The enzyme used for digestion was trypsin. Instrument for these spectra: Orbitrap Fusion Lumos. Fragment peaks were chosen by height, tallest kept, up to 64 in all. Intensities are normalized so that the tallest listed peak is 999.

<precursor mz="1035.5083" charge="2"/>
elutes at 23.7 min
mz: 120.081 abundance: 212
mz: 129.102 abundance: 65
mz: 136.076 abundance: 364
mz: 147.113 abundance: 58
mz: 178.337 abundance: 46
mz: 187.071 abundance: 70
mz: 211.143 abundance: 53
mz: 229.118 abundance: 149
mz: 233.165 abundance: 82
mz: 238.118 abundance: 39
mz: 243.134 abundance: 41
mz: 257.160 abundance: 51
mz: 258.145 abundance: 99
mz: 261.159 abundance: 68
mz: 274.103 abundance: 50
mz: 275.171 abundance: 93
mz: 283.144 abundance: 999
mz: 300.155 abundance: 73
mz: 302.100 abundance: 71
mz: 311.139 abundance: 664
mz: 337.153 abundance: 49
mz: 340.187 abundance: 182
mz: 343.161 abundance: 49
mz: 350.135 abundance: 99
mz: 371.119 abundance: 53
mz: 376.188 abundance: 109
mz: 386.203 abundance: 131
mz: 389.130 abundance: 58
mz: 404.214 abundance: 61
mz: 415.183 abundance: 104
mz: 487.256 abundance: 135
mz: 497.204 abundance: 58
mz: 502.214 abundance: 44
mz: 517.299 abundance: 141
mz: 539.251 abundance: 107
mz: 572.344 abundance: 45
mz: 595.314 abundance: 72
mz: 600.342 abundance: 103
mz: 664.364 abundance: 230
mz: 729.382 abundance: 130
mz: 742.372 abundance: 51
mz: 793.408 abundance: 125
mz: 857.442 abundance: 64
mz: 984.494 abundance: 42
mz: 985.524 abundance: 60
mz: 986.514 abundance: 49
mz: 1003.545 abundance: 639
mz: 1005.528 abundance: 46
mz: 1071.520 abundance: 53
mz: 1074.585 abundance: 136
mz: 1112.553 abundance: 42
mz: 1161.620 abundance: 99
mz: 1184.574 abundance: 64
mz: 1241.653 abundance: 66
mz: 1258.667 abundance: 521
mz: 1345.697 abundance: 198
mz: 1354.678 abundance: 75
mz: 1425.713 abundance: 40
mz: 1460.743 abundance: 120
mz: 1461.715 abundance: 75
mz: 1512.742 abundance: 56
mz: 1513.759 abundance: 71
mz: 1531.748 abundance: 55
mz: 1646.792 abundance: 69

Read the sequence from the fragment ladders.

Given a precursor m/z of 1035.5083 and a charge of 2+, the neutral mass equals 2069.002 Da.

y series (read from the C-terminus; start 19.018, water plus a proton):
y1 147.113: +128.095 = K
y2 275.171: +128.058 = Q
y3 404.214: +129.043 = E
y4 517.299: +113.085 = L/I
y5 664.364: +147.065 = F
y6 793.408: +129.044 = E
y8 1003.545: +210.137 = possibly L/I + P (order not shown)
y9 1074.585: +71.040 = A
y10 1161.620: +87.035 = S
y11 1258.667: +97.047 = P
y12 1345.697: +87.030 = S
y14 1531.748: +186.051 = possibly A + D, or E + G (order not shown)
y15 1646.792: +115.044 = D
Final y -> MH+: 423.22 = a gap that this step does not resolve

b series, N-terminal residue first, counted from a proton (1.007):
b2 311.139: +310.132 = possibly F + Y (order not shown)
b4 539.251: +228.112 = possibly D + L/I, or E + V, or M + P (order not shown)

b 311.139 plus y 1646.792 differs from the neutral mass plus two protons by 113.09 = L/I

Together the steps give <gap 310.132>LD<gap 186.051>SPSA<gap 210.137>EFLEQK, with each open stretch written as its mass. Each L may be isoleucine.

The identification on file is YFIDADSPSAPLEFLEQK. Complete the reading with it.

YF weighs 310.132, for the gap of 310.132.
AD weighs 186.064, for the gap of 186.051.
PL weighs 210.137, for the gap of 210.137.
Its calculated mass is 2068.999 Da, and the precursor gives 2069.002.

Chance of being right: 0.99
Assignments:
mz,ion
120.081,F immonium
129.102,y1-18
136.076,Y immonium
147.113,y1
187.071,internal DA
211.143,internal PL
229.118,internal ID
233.165,internal FI-28
243.134,internal LE
257.160,y2-18
258.145,y2-17
261.159,internal FI
274.103,internal ADS
275.171,y2
283.144,a2
300.155,internal IDA
302.100,internal DAD
311.139,b2
340.187,internal PLE
343.161,internal SPSA
376.188,internal FID
386.203,y3-18
389.130,internal DADS
404.214,y3
415.183,internal IDAD
487.256,internal PLEF
517.299,y4
539.251,b4
600.342,internal PLEFL
664.364,y5
729.382,internal PLEFLE
793.408,y6
985.524,y8-18
986.514,y8-17
1003.545,y8
1074.585,y9
1161.620,y10
1241.653,y11-17
1258.667,y11
1345.697,y12
1513.759,y14-18
1531.748,y14
1646.792,y15